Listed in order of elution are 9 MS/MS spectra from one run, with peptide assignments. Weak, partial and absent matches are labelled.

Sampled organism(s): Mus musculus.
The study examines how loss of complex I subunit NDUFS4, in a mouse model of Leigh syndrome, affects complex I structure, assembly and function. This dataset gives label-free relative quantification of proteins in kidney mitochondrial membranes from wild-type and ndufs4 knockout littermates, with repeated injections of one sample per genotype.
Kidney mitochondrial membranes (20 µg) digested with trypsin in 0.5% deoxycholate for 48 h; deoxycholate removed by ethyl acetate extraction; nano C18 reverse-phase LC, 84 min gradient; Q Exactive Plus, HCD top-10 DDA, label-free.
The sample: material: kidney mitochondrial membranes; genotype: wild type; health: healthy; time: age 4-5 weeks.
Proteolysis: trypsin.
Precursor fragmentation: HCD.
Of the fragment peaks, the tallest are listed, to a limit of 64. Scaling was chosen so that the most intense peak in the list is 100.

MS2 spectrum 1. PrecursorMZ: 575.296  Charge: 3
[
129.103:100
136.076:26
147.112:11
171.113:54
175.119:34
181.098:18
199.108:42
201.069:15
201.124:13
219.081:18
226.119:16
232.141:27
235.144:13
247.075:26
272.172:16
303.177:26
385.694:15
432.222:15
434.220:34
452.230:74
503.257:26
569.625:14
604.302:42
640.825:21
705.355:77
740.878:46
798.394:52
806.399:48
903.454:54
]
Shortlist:
1) KDTVEESARPHLEGR 90%
Fragment assignments: 175.119 [y1] | 181.098 [y3(2+)] | 226.119 [b2-H2O] | 232.141 [y2] | 569.625 [p-NH3(3+)] | 640.825 [y11(2+)] | 740.878 [y13(2+)] | 798.394 [y14(2+)]

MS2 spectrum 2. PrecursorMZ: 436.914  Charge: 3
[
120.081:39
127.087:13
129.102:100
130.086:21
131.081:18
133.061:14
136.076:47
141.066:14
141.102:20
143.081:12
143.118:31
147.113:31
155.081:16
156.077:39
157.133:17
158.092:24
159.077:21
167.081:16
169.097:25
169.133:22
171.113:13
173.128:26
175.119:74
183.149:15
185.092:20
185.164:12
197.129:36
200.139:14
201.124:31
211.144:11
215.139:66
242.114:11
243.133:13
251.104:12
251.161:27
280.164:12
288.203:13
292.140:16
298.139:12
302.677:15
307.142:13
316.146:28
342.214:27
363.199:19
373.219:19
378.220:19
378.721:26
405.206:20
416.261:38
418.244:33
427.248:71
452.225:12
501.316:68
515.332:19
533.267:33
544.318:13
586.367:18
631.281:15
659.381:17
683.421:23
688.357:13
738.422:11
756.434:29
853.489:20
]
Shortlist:
1) TGPSLPPGTPTRK 99%
Fragment assignments: 129.102 [y1-H2O] | 130.086 [y1-NH3] | 131.081 [a2] | 141.066 [b2-H2O] | 147.113 [y1] | 159.077 [b2] | 242.114 [GPS internal] | 251.161 [y4(2+)] | 378.721 [y7(2+)] | 418.244 [y8-H2O(2+)] | 427.248 [y8(2+)] | 501.316 [y4] | 659.381 [y6] | 738.422 [y7-H2O] | 756.434 [y7] | 853.489 [y8]

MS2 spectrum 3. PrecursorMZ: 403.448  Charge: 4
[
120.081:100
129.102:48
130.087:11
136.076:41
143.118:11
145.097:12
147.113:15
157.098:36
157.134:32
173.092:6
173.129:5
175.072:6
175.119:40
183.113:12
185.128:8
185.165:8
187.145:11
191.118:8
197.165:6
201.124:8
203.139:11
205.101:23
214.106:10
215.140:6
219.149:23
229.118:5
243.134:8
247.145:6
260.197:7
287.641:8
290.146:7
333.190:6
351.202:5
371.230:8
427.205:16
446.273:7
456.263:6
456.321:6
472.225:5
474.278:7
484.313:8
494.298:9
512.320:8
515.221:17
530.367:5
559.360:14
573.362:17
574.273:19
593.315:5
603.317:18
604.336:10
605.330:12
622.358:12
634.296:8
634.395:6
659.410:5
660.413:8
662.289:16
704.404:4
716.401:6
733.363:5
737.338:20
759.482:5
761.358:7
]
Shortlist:
1) IDRENFVYFHDR 99%
Fragment assignments: 120.081 [Imm-F] | 136.076 [Imm-Y] | 175.119 [y1] | 201.124 [a2] | 205.101 [y3-H2O(2+)] | 214.106 [y3(2+)] | 229.118 [b2] | 287.641 [y4(2+)] | 290.146 [y2] | 427.205 [y3] | 515.221 [DREN internal] | 574.273 [y4] | 737.338 [y5]

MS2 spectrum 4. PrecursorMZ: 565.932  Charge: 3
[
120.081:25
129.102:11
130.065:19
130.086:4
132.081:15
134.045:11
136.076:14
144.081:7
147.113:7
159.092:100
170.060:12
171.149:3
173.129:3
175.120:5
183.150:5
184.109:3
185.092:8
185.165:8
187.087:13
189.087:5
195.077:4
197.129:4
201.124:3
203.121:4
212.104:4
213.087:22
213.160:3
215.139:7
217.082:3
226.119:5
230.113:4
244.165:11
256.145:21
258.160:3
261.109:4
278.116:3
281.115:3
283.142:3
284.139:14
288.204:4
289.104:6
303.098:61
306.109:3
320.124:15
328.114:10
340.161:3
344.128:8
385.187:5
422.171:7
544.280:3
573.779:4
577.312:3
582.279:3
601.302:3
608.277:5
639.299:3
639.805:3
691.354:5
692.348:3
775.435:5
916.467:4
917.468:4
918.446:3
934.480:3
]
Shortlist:
1) NPQTHLKDPDMVWD 95%
Fragment assignments: 134.045 [y1] | 159.092 [Imm-W] | 184.109 [a2] | 195.077 [b2-NH3] | 212.104 [b2] | 320.124 [y2] | 328.114 [DPD internal] | 340.161 [b3] | 344.128 [PDM internal] | 573.779 [b10(2+)] | 577.312 [PQTHL internal] | 639.299 [b11(2+)] | 639.805 [b11(2+) isotope] | 691.354 [b6] | 916.467 [b8-H2O] | 917.468 [b8-H2O isotope] | 934.480 [b8]

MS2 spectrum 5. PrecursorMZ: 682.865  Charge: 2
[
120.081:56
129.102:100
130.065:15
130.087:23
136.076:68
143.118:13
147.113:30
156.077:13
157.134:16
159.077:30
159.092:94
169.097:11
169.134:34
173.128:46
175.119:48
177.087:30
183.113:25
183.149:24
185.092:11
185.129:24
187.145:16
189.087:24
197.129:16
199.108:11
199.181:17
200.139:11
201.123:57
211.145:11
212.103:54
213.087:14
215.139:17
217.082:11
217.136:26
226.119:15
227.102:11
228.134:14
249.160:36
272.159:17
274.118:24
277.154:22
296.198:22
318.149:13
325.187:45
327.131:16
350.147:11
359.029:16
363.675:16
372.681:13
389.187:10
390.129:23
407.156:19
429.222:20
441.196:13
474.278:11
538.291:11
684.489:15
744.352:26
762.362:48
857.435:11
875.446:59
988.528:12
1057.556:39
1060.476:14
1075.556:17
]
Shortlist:
1) KQDTTSTIISIAS 85%
Fragment assignments: 159.077 [y2-H2O] | 177.087 [y2] | 272.159 [y3-H2O] | 372.681 [b7-H2O(2+)] | 429.222 [b8-H2O(2+)] | 538.291 [b10(2+)] | 744.352 [b7-H2O] | 762.362 [b7] | 857.435 [b8-H2O] | 875.446 [b8] | 988.528 [b9] | 1057.556 [b10-H2O] | 1075.556 [b10]

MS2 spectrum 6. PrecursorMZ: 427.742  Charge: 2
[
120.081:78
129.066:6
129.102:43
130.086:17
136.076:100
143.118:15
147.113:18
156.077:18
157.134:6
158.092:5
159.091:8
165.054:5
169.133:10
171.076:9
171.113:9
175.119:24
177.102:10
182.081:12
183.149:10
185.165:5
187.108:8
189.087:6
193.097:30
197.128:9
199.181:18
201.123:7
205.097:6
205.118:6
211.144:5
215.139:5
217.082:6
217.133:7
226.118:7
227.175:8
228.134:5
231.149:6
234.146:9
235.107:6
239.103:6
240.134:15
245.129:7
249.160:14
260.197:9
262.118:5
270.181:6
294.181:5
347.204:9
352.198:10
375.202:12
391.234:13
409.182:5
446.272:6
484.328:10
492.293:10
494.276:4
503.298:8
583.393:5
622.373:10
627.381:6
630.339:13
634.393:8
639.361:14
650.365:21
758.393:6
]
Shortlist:
1) KFGIGFVS 45%
Fragment assignments: 120.081 [Imm-F] | 187.108 [y2-H2O] | 205.118 [y2] | 446.272 [b4] | 503.298 [b5] | 622.373 [a6] | 650.365 [b6]

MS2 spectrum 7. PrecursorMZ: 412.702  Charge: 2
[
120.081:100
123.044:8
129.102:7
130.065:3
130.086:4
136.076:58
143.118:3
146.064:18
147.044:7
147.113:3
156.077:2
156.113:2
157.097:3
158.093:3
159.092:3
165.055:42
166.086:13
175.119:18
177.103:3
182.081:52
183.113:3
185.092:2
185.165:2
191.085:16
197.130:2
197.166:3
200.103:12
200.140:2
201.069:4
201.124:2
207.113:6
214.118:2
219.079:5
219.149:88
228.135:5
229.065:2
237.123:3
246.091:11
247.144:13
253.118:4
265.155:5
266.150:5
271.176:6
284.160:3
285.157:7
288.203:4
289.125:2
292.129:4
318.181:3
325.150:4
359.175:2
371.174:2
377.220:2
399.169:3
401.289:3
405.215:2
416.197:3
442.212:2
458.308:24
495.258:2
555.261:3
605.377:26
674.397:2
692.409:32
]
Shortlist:
1) MNLGVGAY 70%
Fragment assignments: 136.076 [Imm-Y] | 182.081 [y1] | 214.118 [GVG internal] | 228.135 [VGA internal] | 229.065 [b2-NH3] | 246.091 [b2] | 253.118 [y2] | 285.157 [NLG internal] | 292.129 [y3-H2O] | 359.175 [b3] | 399.169 [b4-NH3] | 416.197 [b4] | 555.261 [b6-NH3]

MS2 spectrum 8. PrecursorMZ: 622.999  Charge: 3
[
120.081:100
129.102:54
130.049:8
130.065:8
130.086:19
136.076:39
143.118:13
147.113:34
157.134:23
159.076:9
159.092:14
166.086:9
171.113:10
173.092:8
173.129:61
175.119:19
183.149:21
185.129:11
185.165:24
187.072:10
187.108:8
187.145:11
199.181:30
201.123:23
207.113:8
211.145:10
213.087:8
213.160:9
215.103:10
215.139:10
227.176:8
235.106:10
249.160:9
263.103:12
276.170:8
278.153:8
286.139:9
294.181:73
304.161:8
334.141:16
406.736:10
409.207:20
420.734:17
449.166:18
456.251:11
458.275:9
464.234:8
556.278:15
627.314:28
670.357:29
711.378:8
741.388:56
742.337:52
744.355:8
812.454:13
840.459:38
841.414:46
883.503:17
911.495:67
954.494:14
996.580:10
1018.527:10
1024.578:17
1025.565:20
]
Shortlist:
1) GLNRIQTQM(ox)EVVSTFK 25%
Fragment assignments: 120.081 [Imm-F] | 129.102 [y1-H2O] | 130.086 [y1-NH3] | 143.118 [a2] | 147.113 [y1] | 171.113 [b2] | 276.170 [y2-H2O] | 294.181 [y2]

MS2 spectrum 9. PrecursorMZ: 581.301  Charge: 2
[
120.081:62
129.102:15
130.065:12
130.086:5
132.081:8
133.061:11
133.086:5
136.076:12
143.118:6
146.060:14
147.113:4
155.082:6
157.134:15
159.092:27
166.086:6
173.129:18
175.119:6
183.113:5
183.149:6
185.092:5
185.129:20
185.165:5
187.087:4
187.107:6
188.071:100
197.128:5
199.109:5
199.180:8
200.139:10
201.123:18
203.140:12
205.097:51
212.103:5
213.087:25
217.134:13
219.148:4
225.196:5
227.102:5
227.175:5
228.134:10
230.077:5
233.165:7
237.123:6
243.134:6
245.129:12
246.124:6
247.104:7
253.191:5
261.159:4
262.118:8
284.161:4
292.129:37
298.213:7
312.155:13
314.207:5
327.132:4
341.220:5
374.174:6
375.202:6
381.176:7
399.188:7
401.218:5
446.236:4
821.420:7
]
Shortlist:
1) LALFNPDVSW 55%
Fragment assignments: 120.081 [Imm-F] | 157.134 [a2] | 159.092 [Imm-W] | 185.129 [b2] | 187.087 [y1-H2O] | 205.097 [y1] | 292.129 [y2] | 298.213 [b3] | 312.155 [PDV internal] | 327.132 [NPD internal] | 375.202 [LFN internal] | 399.188 [PDVS internal] | 446.236 [ALFN internal]